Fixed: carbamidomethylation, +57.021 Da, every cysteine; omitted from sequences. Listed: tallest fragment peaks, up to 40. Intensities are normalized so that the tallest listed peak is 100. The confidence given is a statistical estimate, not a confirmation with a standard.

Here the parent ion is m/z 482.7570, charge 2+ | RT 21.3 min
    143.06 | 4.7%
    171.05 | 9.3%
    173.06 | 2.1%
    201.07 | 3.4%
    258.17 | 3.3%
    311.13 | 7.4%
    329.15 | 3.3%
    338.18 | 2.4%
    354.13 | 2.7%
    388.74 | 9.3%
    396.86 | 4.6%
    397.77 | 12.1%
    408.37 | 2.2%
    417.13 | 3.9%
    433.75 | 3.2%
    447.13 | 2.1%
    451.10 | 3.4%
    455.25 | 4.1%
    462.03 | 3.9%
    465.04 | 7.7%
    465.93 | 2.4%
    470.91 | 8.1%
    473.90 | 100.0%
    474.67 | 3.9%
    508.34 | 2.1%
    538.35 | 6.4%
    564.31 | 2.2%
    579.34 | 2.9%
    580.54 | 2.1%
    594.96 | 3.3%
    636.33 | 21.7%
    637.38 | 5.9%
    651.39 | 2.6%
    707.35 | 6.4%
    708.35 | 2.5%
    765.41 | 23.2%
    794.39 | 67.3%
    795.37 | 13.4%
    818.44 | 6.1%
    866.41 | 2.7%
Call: AVSAGADFVK
Match probability: 99%
Chemical formula: C43H69N11O14
Monoisotopic mass: 963.5025 Da
Precursor error: -3.2 ppm
Cleavages seen: 6 of 9
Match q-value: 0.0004
Protein match: Deoxyribose-phosphate aldolase (deoC, P39121)
Organism: Bacillus subtilis
Precursor neutral mass: 963.499 Da
Termini: one end was not made by the enzyme
Peak annotations: a2 143.06, b2 171.05, b3 258.17, b4-H2O 311.13, b4 329.15, y7++ 354.13, y8-H2O++ 388.74, y8++ 397.77, p-H2O++ 473.90, y4 508.34, y5 579.34, y6 636.33, y6 13C 637.38, y7 707.35, y7 13C 708.35, y8 794.39, y8 13C 795.37, b9 818.44

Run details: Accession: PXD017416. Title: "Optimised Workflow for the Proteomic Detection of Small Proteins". The sample under study is from Bacillus subtilis subsp. subtilis str. 168. Sample conditions: strain: 168 trp+; material: cells (intracellular proteins); extract: Lys-C digest; method: LTQ Orbitrap Elite, CID. Tandem mass spectra were obtained by CID. MS2 resolution: low (0.5 m/z tolerance).